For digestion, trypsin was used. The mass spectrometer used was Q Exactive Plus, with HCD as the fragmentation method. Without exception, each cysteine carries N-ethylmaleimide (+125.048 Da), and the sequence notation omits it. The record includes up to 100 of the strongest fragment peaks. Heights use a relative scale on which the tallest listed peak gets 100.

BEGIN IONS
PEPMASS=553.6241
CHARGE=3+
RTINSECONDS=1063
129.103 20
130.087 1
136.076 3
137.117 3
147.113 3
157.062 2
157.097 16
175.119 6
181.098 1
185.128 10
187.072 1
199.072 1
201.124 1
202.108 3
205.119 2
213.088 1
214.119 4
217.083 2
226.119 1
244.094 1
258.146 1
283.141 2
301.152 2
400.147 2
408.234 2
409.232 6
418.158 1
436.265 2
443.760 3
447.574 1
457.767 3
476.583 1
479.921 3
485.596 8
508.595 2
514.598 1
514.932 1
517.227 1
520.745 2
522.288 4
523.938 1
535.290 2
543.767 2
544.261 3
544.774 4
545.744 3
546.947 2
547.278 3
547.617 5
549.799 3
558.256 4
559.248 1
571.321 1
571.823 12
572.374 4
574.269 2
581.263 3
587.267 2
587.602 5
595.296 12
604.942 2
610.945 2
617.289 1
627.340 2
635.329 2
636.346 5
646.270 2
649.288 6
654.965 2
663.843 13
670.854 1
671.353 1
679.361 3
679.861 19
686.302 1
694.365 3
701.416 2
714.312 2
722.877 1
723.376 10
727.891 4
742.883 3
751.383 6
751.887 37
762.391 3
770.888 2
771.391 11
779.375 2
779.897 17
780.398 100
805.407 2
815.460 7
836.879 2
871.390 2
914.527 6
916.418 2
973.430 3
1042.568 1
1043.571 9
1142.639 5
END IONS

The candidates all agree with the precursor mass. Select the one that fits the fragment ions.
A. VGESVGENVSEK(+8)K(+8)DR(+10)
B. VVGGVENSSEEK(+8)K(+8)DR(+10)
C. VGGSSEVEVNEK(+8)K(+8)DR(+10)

C, i.e. VGGSSEVEVNEK(+8)K(+8)DR(+10).

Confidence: 0.99
Fragment annotation: 129.103 is a2, 157.097 is b2, 185.128 is y1, 199.072 is int. SE-H2O, 214.119 is b3, 217.083 is int. SE, 244.094 is int. NE, 283.141 is b4-H2O, 301.152 is b4, 408.234 is y6²⁺, 436.265 is y3, 457.767 is y7²⁺, 517.227 is b6, 522.288 is y8²⁺, 547.617 is prec-H2O³⁺, 571.823 is y9²⁺, 572.374 is y4, 627.340 is y10-H2O²⁺, 636.346 is y10²⁺, 670.854 is y11-H2O²⁺, 671.353 is b13-H2O²⁺, 679.861 is y11²⁺, 701.416 is y5, 723.376 is y12²⁺, 742.883 is y13-H2O²⁺, 751.887 is y13²⁺, 771.391 is y14-H2O²⁺, 780.398 is y14²⁺, 815.460 is y6, 914.527 is y7, 1043.571 is y8, 1142.639 is y9